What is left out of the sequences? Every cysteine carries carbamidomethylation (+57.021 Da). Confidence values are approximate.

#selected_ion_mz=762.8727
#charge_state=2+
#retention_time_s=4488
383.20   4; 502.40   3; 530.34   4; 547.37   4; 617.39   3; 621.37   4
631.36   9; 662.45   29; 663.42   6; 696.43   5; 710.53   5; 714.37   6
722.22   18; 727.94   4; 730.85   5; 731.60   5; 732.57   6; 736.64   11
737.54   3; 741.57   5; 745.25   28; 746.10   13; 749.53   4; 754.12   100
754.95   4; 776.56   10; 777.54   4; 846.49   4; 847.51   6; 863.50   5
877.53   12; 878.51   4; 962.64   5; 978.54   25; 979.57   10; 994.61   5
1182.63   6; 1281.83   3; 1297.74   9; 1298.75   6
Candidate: QVDGFTTNPSLM[+15.9949]AK
Conf.: 0.90
Not ruled out: none in contention
PTMs: oxidation on M12
Error: +1.2 ppm
Intensity explained: 62%
Bond coverage: 6 of 13
From protein: Transaldolase (NWMN_1672, A0A0H3K955)
Position in protein: 26-39
Species: Staphylococcus aureus
Precursor neutral mass: 1523.731 Da
Annotation:
b4-NH3	383.20
b5-NH3	530.34
b6-NH3	631.36
y6	662.45
y6 isotope	663.42
b7	749.53
precursor-H2O++	754.12
y7	776.56
y7 isotope	777.54
b8-NH3	846.49
b8	863.50
y8	877.53
y8 isotope	878.51
y9	978.54
y9 isotope	979.57
y11	1182.63
y12	1297.74
y12 isotope	1298.75

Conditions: Material from Staphylococcus aureus subsp. aureus str. Newman was analysed. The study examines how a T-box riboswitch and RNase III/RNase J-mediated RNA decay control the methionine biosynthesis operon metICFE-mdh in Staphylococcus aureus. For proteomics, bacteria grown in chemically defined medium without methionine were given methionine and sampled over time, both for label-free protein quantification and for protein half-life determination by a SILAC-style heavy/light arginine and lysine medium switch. The proteins had been digested by trypsin. Fragmentation: CID. Expect fragment mass errors of up to 0.5 m/z.